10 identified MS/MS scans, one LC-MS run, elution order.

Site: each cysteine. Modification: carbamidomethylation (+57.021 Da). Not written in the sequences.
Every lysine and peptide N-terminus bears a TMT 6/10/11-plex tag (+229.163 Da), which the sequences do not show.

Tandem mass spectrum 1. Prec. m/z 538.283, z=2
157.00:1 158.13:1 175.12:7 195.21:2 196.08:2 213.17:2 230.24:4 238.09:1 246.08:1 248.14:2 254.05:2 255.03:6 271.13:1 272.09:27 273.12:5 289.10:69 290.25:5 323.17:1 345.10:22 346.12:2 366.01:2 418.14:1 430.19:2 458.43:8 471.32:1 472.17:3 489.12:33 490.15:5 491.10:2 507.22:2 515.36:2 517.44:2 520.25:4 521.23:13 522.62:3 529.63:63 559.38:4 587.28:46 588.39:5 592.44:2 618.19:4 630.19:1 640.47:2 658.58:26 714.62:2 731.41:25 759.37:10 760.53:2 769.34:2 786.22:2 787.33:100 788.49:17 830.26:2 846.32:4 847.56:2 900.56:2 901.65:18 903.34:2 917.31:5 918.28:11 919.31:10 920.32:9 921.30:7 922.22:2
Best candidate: DLEAENR (99%)
Cleavages seen: 6 of 6 | Order not fixed by the main ion series: none
What each peak is: [(175.12, "y1"), (272.09, "y2-NH3"), (289.10, "y2"), (345.10, "b1"), (458.43, "b2"), (472.17, "y4-NH3"), (489.12, "y4"), (490.15, "y4 isotope"), (529.63, "precursor-H2O++"), (559.38, "a3"), (587.28, "b3"), (588.39, "b3 isotope"), (618.19, "y5"), (658.58, "b4"), (731.41, "y6"), (759.37, "a5"), (787.33, "b5"), (788.49, "b5 isotope"), (901.65, "b6")]

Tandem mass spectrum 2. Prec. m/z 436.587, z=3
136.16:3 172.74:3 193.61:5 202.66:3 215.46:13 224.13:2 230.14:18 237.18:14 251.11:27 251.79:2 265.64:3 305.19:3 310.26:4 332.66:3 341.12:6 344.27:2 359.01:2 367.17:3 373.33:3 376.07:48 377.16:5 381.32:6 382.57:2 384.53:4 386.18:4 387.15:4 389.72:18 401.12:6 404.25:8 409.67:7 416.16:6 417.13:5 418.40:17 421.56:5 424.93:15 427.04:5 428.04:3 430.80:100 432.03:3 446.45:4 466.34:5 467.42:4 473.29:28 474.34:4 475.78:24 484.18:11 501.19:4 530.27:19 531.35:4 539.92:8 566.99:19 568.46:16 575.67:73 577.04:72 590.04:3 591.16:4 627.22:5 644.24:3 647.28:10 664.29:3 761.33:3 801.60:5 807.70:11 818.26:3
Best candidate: RDYNGPK (99%)
Cleavages seen: 6 of 6 | Order not fixed by the main ion series: none
What each peak is: [(136.16, "imm(Y)"), (237.18, "y2++"), (251.11, "b2++"), (376.07, "y1"), (377.16, "y1 isotope"), (386.18, "b1"), (389.72, "b4++"), (404.25, "y5++"), (418.40, "b5++"), (430.80, "precursor-H2O+++"), (473.29, "y2"), (474.34, "y2 isotope"), (484.18, "b2-NH3"), (501.19, "b2"), (530.27, "y3"), (531.35, "y3 isotope"), (644.24, "y4"), (647.28, "b3-NH3"), (664.29, "b3")]

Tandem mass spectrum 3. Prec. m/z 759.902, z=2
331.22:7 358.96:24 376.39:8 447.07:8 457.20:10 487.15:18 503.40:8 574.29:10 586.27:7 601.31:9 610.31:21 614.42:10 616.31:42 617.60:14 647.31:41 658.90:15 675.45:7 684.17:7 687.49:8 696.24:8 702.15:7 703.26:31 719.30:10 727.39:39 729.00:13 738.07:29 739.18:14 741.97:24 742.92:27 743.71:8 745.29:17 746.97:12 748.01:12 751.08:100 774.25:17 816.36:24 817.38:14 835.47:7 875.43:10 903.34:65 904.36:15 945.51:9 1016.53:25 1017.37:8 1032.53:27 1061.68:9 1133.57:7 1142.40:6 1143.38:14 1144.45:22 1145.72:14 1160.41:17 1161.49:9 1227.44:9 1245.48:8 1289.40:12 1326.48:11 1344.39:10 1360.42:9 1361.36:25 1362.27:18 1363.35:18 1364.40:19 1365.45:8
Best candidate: EQSEAELQTVR (99%)
Cleavages seen: 9 of 10 | Protein: Calcium-binding and coiled-coil domain-containing protein 1 (Calcoco1, Q8CGU1) | Species: Mus musculus | Order not fixed by the main ion series: V10-R11
What each peak is: [(331.22, "a1"), (487.15, "b2"), (574.29, "b3"), (616.31, "y5"), (675.45, "a4"), (703.26, "b4"), (745.29, "y6"), (751.08, "precursor-H2O++"), (774.25, "b5"), (816.36, "y7"), (817.38, "y7 isotope"), (903.34, "b6"), (904.36, "b6 isotope"), (945.51, "y8"), (1016.53, "b7"), (1017.37, "b7 isotope"), (1032.53, "y9"), (1142.40, "y10-H2O"), (1144.45, "b8"), (1160.41, "y10"), (1161.49, "y10 isotope"), (1227.44, "b9-H2O"), (1245.48, "b9"), (1326.48, "b10-H2O")]

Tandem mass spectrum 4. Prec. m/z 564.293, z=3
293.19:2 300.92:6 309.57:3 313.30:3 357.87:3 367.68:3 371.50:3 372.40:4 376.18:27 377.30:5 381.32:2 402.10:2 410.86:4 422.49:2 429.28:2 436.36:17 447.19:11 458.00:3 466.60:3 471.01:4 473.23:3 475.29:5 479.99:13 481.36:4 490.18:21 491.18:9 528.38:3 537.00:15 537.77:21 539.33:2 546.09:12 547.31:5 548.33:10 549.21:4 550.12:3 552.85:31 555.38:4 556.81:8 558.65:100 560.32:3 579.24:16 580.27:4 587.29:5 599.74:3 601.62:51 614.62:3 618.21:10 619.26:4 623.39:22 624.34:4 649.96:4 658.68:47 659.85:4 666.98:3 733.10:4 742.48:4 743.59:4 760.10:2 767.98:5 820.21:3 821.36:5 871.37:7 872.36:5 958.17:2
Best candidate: SEPQSLSNEALMR (90%)
Cleavages seen: 5 of 12 | Protein: Diablo IAP-binding mitochondrial protein (Diablo, Q9JIQ3) | Species: Mus musculus | Order not fixed by the main ion series: S1-E2, P3-L6, A10-R13
What each peak is: [(410.86, "y7++"), (436.36, "b6++"), (479.99, "b7++"), (490.18, "y4"), (491.18, "y4 isotope"), (537.00, "b8++"), (558.65, "precursor-H2O+++"), (601.62, "b9++"), (623.39, "y11++"), (871.37, "b6")]

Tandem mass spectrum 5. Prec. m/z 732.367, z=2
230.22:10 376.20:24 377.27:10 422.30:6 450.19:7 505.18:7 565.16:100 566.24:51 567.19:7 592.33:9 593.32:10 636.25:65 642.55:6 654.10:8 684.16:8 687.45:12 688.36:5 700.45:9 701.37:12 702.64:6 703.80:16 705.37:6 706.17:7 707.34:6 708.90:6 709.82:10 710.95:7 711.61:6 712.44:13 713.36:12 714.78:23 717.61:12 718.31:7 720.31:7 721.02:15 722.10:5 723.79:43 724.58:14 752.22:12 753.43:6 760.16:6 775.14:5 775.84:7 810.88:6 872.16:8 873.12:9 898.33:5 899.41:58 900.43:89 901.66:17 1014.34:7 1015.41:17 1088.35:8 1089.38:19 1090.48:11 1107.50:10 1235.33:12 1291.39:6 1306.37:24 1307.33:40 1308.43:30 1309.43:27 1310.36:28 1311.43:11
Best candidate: GYDFCSEK (99%)
Cleavages seen: 6 of 7 | Protein: Protein kinase C-binding protein NELL2 (Nell2, Q61220) | Species: Mus musculus | Order not fixed by the main ion series: G1-Y2
What each peak is: [(376.20, "y1"), (422.30, "a2"), (450.19, "b2"), (505.18, "y2"), (565.16, "b3"), (592.33, "y3"), (712.44, "b4"), (723.79, "precursor-H2O++"), (752.22, "y4"), (872.16, "b5"), (899.41, "y5"), (1014.34, "y6"), (1088.35, "b7")]

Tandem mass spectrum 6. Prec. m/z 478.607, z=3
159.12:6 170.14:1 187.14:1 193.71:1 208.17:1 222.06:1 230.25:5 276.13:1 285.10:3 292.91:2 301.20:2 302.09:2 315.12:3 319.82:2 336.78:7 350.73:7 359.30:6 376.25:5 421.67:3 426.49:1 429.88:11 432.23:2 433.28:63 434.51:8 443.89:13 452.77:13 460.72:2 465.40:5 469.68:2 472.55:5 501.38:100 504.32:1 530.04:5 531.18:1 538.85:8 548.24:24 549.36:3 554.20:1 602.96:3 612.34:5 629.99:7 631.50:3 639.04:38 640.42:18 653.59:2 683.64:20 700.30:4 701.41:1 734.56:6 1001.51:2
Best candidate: RGWAWDGK (99%)
Cleavages seen: 5 of 7 | Order not fixed by the main ion series: R1-W3
What each peak is: [(159.12, "imm(W)"), (315.12, "b3++"), (350.73, "b4++"), (376.25, "y1"), (433.28, "y2"), (443.89, "b5++"), (501.38, "b6++"), (530.04, "b7++"), (548.24, "y3"), (549.36, "y3 isotope"), (612.34, "b3-NH3"), (700.30, "b4"), (701.41, "b4 isotope"), (734.56, "y4"), (1001.51, "b6")]

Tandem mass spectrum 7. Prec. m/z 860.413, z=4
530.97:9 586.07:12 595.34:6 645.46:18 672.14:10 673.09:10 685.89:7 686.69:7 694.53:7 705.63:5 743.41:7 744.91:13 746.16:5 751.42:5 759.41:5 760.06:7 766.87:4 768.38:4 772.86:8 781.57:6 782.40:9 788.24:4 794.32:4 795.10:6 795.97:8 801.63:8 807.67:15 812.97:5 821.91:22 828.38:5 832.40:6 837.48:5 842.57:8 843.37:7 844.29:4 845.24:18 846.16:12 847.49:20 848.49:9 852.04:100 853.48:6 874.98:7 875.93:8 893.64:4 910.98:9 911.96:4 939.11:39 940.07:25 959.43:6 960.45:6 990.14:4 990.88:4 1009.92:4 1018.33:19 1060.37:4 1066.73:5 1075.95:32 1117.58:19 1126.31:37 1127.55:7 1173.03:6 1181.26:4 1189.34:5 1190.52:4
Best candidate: ELAEATDTQTDGTGADTSDASSVSLDVRPGSR (90%)
Cleavages seen: 8 of 31 | Protein: Testis-expressed protein 264 homolog (Tex264, E9Q137) | Species: Mus musculus | Order not fixed by the main ion series: E1-A5, T6-D7, G12-T13, G14-A15, D16-R32
What each peak is: [(530.97, "b8++"), (645.46, "b10++"), (743.41, "b5"), (768.38, "y7-H2O"), (874.98, "y17++"), (939.11, "y19++"), (959.43, "b7"), (1018.33, "y21++"), (1075.95, "y22++"), (1126.31, "y23++")]

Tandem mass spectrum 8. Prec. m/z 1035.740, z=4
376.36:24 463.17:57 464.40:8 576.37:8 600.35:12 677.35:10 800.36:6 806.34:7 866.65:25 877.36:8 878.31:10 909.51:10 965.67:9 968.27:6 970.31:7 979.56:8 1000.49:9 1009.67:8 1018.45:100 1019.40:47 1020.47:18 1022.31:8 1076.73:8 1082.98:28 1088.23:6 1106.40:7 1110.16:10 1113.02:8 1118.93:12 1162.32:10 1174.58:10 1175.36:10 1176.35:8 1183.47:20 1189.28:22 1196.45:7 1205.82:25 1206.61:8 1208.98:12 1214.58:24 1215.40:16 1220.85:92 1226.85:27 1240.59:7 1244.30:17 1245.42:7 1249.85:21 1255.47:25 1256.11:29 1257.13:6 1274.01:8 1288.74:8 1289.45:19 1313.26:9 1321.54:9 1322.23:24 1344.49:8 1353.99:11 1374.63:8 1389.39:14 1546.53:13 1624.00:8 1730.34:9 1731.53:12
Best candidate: SLQDDTEPENGSDISSAENEQTEADQATAAETLSK (90%)
Cleavages seen: 13 of 34 | Order not fixed by the main ion series: S1-I14, E18-E20, Q21-T22, E23-A24, D25-A29
What each peak is: [(376.36, "y1"), (463.17, "y2"), (576.37, "y3"), (677.35, "y4"), (806.34, "y5"), (877.36, "y6"), (909.51, "b15++"), (979.56, "b17-H2O++"), (1000.49, "b7-H2O"), (1009.67, "y17-H2O++"), (1018.45, "b7 or y17++"), (1082.98, "y18++"), (1118.93, "y19++"), (1162.32, "y20++"), (1174.58, "b20++"), (1196.45, "y21-H2O++"), (1205.82, "y21++"), (1289.45, "b22++"), (1344.49, "b23-H2O++"), (1353.99, "b23++ or y24-H2O++"), (1389.39, "b24++"), (1546.53, "b27++ or y13-NH3")]

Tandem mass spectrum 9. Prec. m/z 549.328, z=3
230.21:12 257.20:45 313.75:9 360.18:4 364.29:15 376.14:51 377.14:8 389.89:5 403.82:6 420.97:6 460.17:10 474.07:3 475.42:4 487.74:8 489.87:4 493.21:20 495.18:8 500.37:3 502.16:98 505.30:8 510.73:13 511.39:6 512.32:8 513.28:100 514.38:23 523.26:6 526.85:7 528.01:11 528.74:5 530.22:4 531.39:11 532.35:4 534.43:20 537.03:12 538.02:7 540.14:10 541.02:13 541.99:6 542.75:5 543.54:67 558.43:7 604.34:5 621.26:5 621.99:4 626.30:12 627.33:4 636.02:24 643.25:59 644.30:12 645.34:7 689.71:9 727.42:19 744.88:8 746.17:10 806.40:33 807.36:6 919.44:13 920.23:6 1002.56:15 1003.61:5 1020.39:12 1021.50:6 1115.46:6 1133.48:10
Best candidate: GLQDYLTIHK (99%)
Cleavages seen: 6 of 9 | Order not fixed by the main ion series: G1-D4
What each peak is: [(257.20, "y2++"), (313.75, "y3++"), (364.29, "y4++"), (376.14, "y1"), (377.14, "y1 isotope"), (403.82, "b5++"), (420.97, "y5++"), (460.17, "b6++"), (493.21, "y6-H2O++"), (495.18, "y2-H2O"), (502.16, "y6++"), (510.73, "b7++"), (513.28, "y2"), (514.38, "y2 isotope"), (543.54, "precursor-H2O+++"), (626.30, "y3"), (627.33, "y3 isotope"), (636.02, "b9++"), (643.25, "b4"), (644.30, "b4 isotope"), (727.42, "y4"), (806.40, "b5"), (807.36, "b5 isotope"), (919.44, "b6"), (1020.39, "b7"), (1021.50, "b7 isotope"), (1133.48, "b8")]

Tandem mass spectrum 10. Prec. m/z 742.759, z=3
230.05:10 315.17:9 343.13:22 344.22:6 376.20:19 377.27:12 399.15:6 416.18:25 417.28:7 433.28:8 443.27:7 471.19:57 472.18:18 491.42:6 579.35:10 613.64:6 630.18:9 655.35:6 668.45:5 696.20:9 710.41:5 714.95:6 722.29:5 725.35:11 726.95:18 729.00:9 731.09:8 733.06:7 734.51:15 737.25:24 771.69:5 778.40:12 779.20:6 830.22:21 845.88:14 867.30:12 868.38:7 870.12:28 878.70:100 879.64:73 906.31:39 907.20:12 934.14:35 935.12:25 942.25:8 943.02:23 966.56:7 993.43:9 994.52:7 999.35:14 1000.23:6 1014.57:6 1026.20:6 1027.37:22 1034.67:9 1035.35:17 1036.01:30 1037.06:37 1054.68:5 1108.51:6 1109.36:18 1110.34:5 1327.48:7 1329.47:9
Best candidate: LQPPLSQYSVQALRPGSR (90%)
Cleavages seen: 8 of 17 | Order not fixed by the main ion series: P4-L5, Y8-A12, L13-R14, P15-R18
What each peak is: [(315.17, "a1"), (343.13, "b1"), (399.15, "y4-NH3"), (416.18, "y4"), (417.28, "y4 isotope"), (433.28, "b6++"), (443.27, "a2"), (471.19, "b2"), (472.18, "b2 isotope"), (725.35, "y13++"), (726.95, "b11-H2O++"), (771.69, "b12++"), (778.40, "b5"), (779.20, "b5 isotope"), (830.22, "y15++"), (867.30, "y8-NH3"), (868.38, "y8-NH3 isotope"), (878.70, "y16++"), (906.31, "b14++"), (942.25, "y17++"), (993.43, "b7")]

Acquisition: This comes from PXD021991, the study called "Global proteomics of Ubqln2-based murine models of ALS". The study's record names Homo sapiens and Mus musculus. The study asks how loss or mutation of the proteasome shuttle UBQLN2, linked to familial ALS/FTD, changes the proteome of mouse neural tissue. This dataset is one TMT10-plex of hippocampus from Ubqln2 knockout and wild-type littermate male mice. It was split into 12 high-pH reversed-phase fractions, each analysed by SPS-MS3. Conditions of this sample: material: hippocampus; tmt channels: Ubqln2 knockout and wild type littermates mixed; method: TMT10-plex SPS-MS3, Orbitrap Fusion; fraction: 4. Digest: trypsin. Peptides were fragmented with CID. Low-resolution MS/MS; allow 0.5 m/z on fragment masses.